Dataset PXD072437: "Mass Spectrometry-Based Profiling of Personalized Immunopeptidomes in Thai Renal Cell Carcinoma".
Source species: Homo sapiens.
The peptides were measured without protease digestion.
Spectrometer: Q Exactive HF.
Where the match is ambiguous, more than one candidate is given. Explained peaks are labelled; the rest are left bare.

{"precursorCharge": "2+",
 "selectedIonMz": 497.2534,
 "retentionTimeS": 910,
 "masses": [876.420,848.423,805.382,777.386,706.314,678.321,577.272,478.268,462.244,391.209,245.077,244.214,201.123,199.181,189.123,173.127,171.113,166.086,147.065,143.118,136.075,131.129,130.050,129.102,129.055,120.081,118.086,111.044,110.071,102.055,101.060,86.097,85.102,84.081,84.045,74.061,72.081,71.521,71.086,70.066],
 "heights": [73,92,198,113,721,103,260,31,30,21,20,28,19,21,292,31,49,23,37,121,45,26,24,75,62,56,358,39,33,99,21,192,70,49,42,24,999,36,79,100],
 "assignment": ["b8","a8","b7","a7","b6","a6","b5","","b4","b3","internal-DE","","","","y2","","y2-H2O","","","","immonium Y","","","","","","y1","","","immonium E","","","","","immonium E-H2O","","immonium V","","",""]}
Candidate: RAYADEVAV
Confidence: 99%
Mods: none
Molecular formula: C43H68N12O15
Theoretical neutral mass: 992.4927 Da
Share of listed intensity explained: 75%
Bond coverage: 6 of 8
Protein: Plexin-D1 (PLXND1, Q9Y4D7)
Taxon: Homo sapiens
Precursor neutral mass: 992.492 Da